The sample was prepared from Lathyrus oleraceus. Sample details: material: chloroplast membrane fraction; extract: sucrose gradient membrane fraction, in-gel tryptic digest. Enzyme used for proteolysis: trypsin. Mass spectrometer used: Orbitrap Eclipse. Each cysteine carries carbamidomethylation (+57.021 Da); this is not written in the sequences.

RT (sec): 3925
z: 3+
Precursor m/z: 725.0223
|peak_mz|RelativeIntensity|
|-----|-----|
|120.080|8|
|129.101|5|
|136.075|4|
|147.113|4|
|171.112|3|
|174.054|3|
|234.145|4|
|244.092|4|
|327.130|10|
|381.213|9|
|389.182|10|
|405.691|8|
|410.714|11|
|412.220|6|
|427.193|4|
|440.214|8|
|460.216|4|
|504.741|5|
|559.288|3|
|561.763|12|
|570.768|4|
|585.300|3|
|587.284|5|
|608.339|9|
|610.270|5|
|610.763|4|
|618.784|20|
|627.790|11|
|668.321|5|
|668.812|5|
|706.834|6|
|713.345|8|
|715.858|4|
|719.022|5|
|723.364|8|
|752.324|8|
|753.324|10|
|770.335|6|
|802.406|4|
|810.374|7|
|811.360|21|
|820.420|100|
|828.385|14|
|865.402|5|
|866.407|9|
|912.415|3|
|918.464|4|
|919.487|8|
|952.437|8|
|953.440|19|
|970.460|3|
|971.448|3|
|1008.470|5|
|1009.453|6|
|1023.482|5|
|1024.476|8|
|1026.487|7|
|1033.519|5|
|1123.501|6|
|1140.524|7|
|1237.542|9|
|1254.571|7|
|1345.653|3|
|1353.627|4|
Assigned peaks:
147.11,y1
234.15,y2
381.21,y3
608.34,y5
723.36,y6
820.42,y7
410.71,y7^2+
919.49,y8
1033.52,y9
866.41,y15^2+
244.09,b2
828.39,b7
1026.49,b9
1140.52,b10
570.77,b10^2+
1254.57,b11
627.79,b11^2+
1353.63,b12
970.46,b17^2+
129.10,y1-H2O
802.41,y7-H2O
810.37,b7-H2O
811.36,b7-NH3
405.69,b7-H2O^2+
1008.47,b9-H2O
1009.45,b9-NH3
504.74,b9-H2O^2+
1123.50,b10-NH3
561.76,b10-H2O^2+
1237.54,b11-NH3
618.78,b11-H2O^2+
668.32,b12-H2O^2+
668.81,b12-NH3^2+
719.02,prec-H2O^3+
327.13,int(PDN)
427.19,int(PTNN)
440.21,int(PDNI)
587.28,int(PDNIF)
120.08,immonium F
Potential peptides:
#1 QDVVRDDPTNNVPDNIFSK: confident, 99%
Molecular formula: C92H145N27O34 | Calculated monoisotopic mass: 2172.0447 Da | Matched intensity: 72% | Backbone bonds with an ion: 12 of 18 | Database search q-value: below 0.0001 | Protein match: phenylalanine--tRNA ligase (KIW84_033204, A0A9D5AXP8) | Location: 68-86 | Taxon: Pisum sativum | Precursor neutral mass: 2172.045 Da | Residues whose order the peaks leave open: Q1-D2, R5-D7, P8-T9, N15-I16